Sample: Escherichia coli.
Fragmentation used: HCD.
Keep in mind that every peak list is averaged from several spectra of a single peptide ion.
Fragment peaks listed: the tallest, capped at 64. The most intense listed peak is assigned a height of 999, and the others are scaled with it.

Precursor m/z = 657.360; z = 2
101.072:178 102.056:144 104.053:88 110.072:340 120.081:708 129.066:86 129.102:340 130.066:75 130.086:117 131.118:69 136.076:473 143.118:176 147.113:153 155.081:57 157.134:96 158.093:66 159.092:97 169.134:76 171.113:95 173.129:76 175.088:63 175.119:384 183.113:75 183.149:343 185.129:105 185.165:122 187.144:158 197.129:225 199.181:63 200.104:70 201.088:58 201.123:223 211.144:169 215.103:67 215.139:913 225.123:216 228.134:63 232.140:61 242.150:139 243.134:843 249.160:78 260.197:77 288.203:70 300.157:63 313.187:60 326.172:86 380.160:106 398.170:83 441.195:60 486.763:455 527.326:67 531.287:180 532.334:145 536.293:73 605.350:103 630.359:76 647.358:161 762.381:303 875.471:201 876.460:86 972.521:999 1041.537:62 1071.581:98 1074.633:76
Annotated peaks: {"a1+": 102.056, "imm. M": 104.053, "y1-NH3+": 158.093, "internal VP-CO": 169.134, "y1+": 175.119, "internal PL-CO": 183.149, "internal VP": 197.129, "internal PL": 211.144, "a2+": 215.139, "b2-H2O+": 225.123, "b2+": 243.134, "y2+": 288.203, "internal PLD": 326.172, "internal PLDD": 441.195, "y8++": 486.763, "y4+": 532.334, "y9++": 536.293, "y5+": 647.358, "y6+": 762.381, "y7+": 875.471, "y7+ isotope": 876.460, "y8+": 972.521, "y9+": 1071.581}
Putative peptide: EIVPLDDIMLR
Confidence in the match: 99%
Competing matches: none close
Mods: none
Formula: C58H100N14O18S
Calculated mass: 1312.7061 Da
Bond coverage: 8 of 10
Protein match: Magnesium-transporting ATPase, P-type 1 (mgtA, P0ABB8)
Protein positions: 486-496
Species: Escherichia coli
Order not shown by the fragments: E1-I2, I8-M9